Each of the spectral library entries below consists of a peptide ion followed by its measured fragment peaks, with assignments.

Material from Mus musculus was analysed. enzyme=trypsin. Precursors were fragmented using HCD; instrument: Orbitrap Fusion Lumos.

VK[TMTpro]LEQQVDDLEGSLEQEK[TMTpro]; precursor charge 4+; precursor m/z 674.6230
102.055 Th / 15 "immonium E"
159.092 Th / 27
230.171 Th / 14
240.098 Th / 18
243.134 Th / 12
271.175 Th / 19
305.215 Th / 20 "tag ion"
339.201 Th / 23
345.709 Th / 20 "y3-H2O++"
378.241 Th / 12
388.288 Th / 22
404.283 Th / 36
435.754 Th / 24
451.321 Th / 100 "y1"
471.273 Th / 13
501.633 Th / 42
501.968 Th / 58
508.342 Th / 88
525.312 Th / 52
525.647 Th / 83
535.795 Th / 15
541.343 Th / 23
548.992 Th / 22
549.326 Th / 38
562.353 Th / 14 "y2-H2O"
565.350 Th / 13 "b7++"
580.364 Th / 60 "y2"
622.863 Th / 17 "b8++"
680.377 Th / 70 "b9++"
691.396 Th / 26 "y3-NH3"
694.422 Th / 43
708.423 Th / 36 "y3"
736.920 Th / 32 "b10++"
801.440 Th / 14 "b11++"
802.431 Th / 13
823.488 Th / 14
829.951 Th / 12 "b12++"
837.466 Th / 20 "y4"
864.457 Th / 23 "b13-H2O++"
945.046 Th / 13
Reliability: very strong, 99%

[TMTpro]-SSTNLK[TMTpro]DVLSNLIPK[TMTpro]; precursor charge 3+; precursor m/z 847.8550
110.071 Th / 10
120.081 Th / 6
149.147 Th / 6
149.152 Th / 4
178.261 Th / 21
230.170 Th / 22
232.177 Th / 4
305.215 Th / 11 "tag ion"
323.225 Th / 9
371.214 Th / 4
388.288 Th / 9
391.249 Th / 6
392.248 Th / 10 "b1"
428.236 Th / 7
451.320 Th / 16 "y1"
542.292 Th / 12
547.371 Th / 3
548.373 Th / 100 "y2"
604.362 Th / 4
620.380 Th / 5 "b6++"
661.457 Th / 10 "y3"
677.894 Th / 27 "b7++"
694.365 Th / 6 "b4"
713.431 Th / 3
727.431 Th / 12 "b8++"
783.971 Th / 12 "b9++"
807.452 Th / 5 "b5"
826.829 Th / 3
827.490 Th / 7 "b10++"
875.503 Th / 8 "b11-H2O++"
884.510 Th / 21 "b11++"
941.050 Th / 11 "b12++"
941.555 Th / 15 "b12++ isotope"
975.605 Th / 4
997.586 Th / 4 "b13++"
998.095 Th / 6 "b13++ isotope"
1162.177 Th / 4
1192.707 Th / 4
1197.662 Th / 3
1198.666 Th / 4
Reliability: very strong, 99%

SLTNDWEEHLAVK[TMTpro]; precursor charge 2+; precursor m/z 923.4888
110.071 Th / 20 "immonium H"
149.133 Th / 11
149.143 Th / 17
149.153 Th / 23
149.162 Th / 12
159.092 Th / 9 "immonium W"
173.128 Th / 28 "a2"
178.264 Th / 20
199.180 Th / 8
201.123 Th / 20 "b2"
216.098 Th / 12 "internal TN"
223.155 Th / 8 "internal HL-CO"
230.170 Th / 24
251.150 Th / 11 "internal HL"
267.109 Th / 9 "internal EH"
305.215 Th / 17 "tag ion"
323.225 Th / 8
331.125 Th / 36 "internal TND"
380.193 Th / 8 "internal EHL"
388.288 Th / 11
396.151 Th / 10 "internal EEH"
436.288 Th / 7
451.320 Th / 100 "y1"
513.231 Th / 9 "b5-H2O"
531.242 Th / 14 "b5"
550.389 Th / 46 "y2"
621.426 Th / 99 "y3"
734.511 Th / 52 "y4"
829.347 Th / 8
871.568 Th / 20 "y5"
975.401 Th / 7 "b8"
1084.470 Th / 10 "a9"
1085.467 Th / 14
1095.455 Th / 8
1112.465 Th / 16 "b9"
1113.467 Th / 24
1172.628 Th / 10
1226.556 Th / 19
1297.587 Th / 18
1396.653 Th / 8
Reliability: very strong, 99%